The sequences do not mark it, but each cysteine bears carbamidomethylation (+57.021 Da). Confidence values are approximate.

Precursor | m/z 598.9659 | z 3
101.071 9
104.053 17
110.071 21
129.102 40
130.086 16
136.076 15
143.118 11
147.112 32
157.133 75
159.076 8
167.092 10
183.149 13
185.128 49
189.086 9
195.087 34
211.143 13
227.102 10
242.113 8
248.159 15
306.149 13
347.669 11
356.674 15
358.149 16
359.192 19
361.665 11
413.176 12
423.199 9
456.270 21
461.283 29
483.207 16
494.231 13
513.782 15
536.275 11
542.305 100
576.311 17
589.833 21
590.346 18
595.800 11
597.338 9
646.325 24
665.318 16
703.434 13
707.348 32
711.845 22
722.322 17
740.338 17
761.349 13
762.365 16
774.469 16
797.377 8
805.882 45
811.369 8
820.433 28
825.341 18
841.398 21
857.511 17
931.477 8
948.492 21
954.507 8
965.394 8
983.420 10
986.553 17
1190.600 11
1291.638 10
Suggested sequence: LASTMTNQQLMDTGRK, probability 99%
Modifications: none | Intensity explained: 45% | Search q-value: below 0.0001 | Taxon: Marchantia polymorpha
Annotation: 147.112 -> y1, 461.283 -> y4, 576.311 -> y5, 707.348 -> y6, 820.433 -> y7, 948.492 -> y8, 1190.600 -> y10, 595.800 -> y10++, 1291.638 -> y11, 646.325 -> y11++, 711.845 -> y12++, 762.365 -> y13++, 805.882 -> y14++, 841.398 -> y15++, 185.128 -> b2, 129.102 -> y1-H2O, 130.086 -> y1-NH3, 797.377 -> y14-NH3++, 157.133 -> a2, 159.076 -> int. AS, 189.086 -> int. ST, 101.071 -> immonium Q, 104.053 -> immonium M
Another precursor seems to contribute: GLDHAIGLTATK (2+, m/z 598.84): 248.159 -> y2, 423.199 -> b4, 494.231 -> b5, 590.346 -> y6, 703.434 -> y7, 774.469 -> y8

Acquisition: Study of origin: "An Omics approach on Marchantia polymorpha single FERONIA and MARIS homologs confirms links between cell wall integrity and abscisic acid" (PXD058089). Sample species: Marchantia polymorpha. Sample conditions: run type: fraction series; material: thallus with rhizoids; pooled conditions: Tak-1, Tak-2, Mpfer-1, Mpmri-1; extract: strong cation exchange fractionation; fraction: SCX fraction 8. Cleavage enzyme: trypsin. Acquired on Q Exactive Plus with HCD.